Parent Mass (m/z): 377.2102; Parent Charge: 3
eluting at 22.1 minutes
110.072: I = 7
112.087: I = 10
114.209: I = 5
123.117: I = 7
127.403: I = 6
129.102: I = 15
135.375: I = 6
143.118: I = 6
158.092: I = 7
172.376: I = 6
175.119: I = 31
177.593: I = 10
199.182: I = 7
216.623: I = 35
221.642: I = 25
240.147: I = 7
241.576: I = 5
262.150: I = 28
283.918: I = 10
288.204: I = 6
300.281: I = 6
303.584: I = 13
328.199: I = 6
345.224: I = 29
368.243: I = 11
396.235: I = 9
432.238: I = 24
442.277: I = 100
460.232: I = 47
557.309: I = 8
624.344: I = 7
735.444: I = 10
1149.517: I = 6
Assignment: RM[Oxidation]GVIDPGLR [99%]
Modifications: oxidation on M2
Elemental formula: C47H84N16O14S
Calculated mass: 1128.6074 Da
Matched intensity: 62%
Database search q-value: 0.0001
Measured neutral mass: 1128.609 Da
Order not shown by the fragments: R1-V4
Ion assignments: 112.087 imm. R-NH3; 158.092 y1-NH3; 175.119 y1; 221.642 y4++; 240.147 b2-CH4SO; 288.204 y2; 328.199 y3-NH3; 345.224 y3; 396.235 b4-CH4SO; 432.238 a4; 442.277 y4; 460.232 b4; 557.309 y5; 624.344 b6-CH4SO

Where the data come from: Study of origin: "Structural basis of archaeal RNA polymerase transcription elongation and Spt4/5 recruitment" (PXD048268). The specimen is from Pyrococcus furiosus. Recorded for this sample: material: His-tag affinity eluate from cell lysate; genotype: His-tagged rpoD (RNA polymerase subunit D); treatment: pulldown bait: His-tagged RNA polymerase; time: 12 hours growth; medium: half-strength SME with yeast extract, peptone, pyruvate; setting: 95 °C, anaerobic. Enzyme: trypsin. Source instrument: Q Exactive HF.